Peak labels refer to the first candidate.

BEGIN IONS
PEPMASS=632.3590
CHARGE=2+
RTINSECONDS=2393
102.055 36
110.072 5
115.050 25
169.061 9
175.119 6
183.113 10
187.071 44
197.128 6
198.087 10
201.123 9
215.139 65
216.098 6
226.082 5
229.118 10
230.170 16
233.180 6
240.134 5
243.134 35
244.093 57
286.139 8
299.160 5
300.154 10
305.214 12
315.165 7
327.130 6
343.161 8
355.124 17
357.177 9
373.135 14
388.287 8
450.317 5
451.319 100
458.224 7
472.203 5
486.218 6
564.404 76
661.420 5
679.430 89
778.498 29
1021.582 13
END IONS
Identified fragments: 451.319: y1; 564.404: y2; 679.430: y3; 778.498: y4; 1021.582: y7; 243.134: b2; 300.154: b3; 357.177: b4; 486.218: b5; 661.420: y3-H2O; 215.139: a2; 458.224: a5; 115.050: GG internal; 169.061: EG-H2O internal; 187.071: EG internal; 201.123: EV-CO internal; 226.082: EGG-H2O internal; 229.118: EV internal; 244.093: EGG internal; 286.139: GEV internal; 343.161: GGEV internal; 373.135: EGGE internal; 102.055: immonium E; 305.214: cleaved tag
What it could be:
#1 LEGGEVDLK[TMTpro]	0.99
Modified residues: a TMTpro tag on K9; Formula: C49[13C]7H95N11[15N]2O19; Theoretical neutral mass: 1262.7043 Da; Error: -0.7 ppm; Intensity explained: 85%; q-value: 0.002; Precursor neutral mass: 1262.703 Da

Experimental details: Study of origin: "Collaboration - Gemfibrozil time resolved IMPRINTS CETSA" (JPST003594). The biological material was derived from Homo sapiens. Conditions of this sample: strain: PC3; fraction: 18. Cleaved with trypsin. The spectra come from Q Exactive, and fragmentation was by HCD.